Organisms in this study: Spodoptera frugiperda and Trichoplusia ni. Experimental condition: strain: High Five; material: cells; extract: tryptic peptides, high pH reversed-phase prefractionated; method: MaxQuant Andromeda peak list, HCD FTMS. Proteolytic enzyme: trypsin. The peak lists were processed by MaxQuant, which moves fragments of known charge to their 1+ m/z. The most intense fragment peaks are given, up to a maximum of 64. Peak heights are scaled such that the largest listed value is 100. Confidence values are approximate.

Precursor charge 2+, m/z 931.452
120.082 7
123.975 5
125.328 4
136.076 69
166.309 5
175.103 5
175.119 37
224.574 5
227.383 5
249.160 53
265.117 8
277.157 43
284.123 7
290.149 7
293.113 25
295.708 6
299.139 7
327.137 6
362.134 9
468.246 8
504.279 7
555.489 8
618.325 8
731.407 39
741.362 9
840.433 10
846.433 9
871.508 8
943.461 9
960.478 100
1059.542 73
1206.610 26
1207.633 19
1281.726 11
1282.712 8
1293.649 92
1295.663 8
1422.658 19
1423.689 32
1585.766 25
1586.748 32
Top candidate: LYYESFVNDLNTIDR
Certainty: 0.99
PTMs: none; Explained intensity: 75%; Cleavages seen: 11 of 14; Protein's organism: Trichoplusia ni; Residues the ladder does not order: L1-Y2, Y3-E4, T12-I13
What each peak is: 175.119 is y1; 290.149 is y2; 504.279 is y4; 618.325 is y5; 731.407 is y6; 846.433 is y7; 960.478 is y8; 1059.542 is y9; 1206.610 is y10; 1293.649 is y11; 1585.766 is y13; 277.157 is b2; 943.461 is y8-NH3; 249.160 is a2; 265.117 is int. YE-CO; 293.113 is int. YE; 299.139 is int. YY-CO; 327.137 is int. YY; 120.082 is imm. F; 136.076 is imm. Y